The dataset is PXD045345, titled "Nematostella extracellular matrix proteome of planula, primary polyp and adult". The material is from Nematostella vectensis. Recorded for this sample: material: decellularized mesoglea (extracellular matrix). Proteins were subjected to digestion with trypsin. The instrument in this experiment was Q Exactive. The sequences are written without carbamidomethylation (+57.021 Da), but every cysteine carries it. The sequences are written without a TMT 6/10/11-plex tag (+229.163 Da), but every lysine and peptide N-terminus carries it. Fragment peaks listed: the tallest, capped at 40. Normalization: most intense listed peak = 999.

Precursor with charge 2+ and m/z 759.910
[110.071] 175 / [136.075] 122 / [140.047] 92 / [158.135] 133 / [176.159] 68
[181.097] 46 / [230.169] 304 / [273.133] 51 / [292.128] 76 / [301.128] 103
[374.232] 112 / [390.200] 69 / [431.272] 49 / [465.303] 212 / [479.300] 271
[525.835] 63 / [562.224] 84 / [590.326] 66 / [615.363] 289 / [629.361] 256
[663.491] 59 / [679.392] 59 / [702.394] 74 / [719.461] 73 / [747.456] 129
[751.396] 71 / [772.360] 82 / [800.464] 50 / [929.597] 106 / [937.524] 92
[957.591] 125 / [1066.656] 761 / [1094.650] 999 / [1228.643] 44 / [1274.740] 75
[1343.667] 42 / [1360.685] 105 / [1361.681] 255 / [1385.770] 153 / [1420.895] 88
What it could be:
- CKPLHYQD: 0.99
Molecular formula: C62[13C]8H109N15[15N]2O18S
Calculated mass: 1517.8066 Da
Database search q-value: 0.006
Species: Nematostella vectensis
Peptide ends: one end was not made by the enzyme
Order not fixed by the main ion series: P3-L4
What each peak is: 110.071 H immonium, 136.075 Y immonium, 230.169 cleaved tag, 273.133 internal-HY-28, 292.128 internal-YQ, 301.128 internal-HY, 390.200 b1, 479.300 b4(2+), 562.224 y4, 629.361 b6(2+), 719.461 a2, 747.456 b2, 751.396 p-17(2+), 772.360 y6, 929.597 a4, 957.591 b4, 1066.656 a5, 1094.650 b5, 1385.770 b7